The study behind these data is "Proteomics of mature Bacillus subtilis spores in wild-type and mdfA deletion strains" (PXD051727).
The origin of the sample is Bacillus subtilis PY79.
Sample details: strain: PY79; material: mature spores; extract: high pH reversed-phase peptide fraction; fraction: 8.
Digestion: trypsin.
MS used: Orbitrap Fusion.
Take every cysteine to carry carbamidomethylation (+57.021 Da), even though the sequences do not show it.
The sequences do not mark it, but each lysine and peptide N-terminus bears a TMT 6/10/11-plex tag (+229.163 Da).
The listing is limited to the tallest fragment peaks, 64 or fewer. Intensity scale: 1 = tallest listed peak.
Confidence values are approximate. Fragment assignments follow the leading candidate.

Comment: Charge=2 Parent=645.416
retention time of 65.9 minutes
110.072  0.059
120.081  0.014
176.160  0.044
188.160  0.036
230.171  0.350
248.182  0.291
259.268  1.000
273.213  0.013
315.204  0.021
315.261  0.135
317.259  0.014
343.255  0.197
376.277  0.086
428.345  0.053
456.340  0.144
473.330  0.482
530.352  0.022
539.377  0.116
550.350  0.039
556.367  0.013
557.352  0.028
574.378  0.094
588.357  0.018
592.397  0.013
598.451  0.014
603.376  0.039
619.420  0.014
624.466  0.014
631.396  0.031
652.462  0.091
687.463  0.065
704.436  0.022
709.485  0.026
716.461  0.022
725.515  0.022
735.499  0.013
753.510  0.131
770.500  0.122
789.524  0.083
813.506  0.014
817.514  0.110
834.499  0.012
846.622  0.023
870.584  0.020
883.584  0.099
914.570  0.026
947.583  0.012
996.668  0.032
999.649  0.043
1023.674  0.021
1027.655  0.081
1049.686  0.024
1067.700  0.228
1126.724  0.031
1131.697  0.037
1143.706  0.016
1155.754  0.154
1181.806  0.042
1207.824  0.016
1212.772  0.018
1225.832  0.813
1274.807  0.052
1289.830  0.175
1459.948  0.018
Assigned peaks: 230.17 is cleaved tag | 315.26 is a(1) | 343.26 is b(1) | 376.28 is y(1) | 428.35 is a(2) | 456.34 is b(2) | 473.33 is y(2) | 539.38 is b(3)-CH4SO | 556.37 is y(3)-H2O | 557.35 is y(3)-NH3 | 574.38 is y(3) | 603.38 is b(3) | 652.46 is b(4)-CH4SO | 687.46 is y(4) | 716.46 is b(4) | 753.51 is b(5)-CH4SO | 770.50 is y(5)-CH4SO | 817.51 is b(5) | 834.50 is y(5) | 883.58 is y(6)-CH4SO | 914.57 is b(6) | 947.58 is y(6) | 1289.83 is parent
Putative peptide: LLM[Oxidation]LTPK
Confidence: secure
Other candidates: none
Elemental formula: C54[13C]8H110N10[15N]2O14S; Bond coverage: 6 of 6; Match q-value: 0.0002; Precursor neutral mass: 1288.817 Da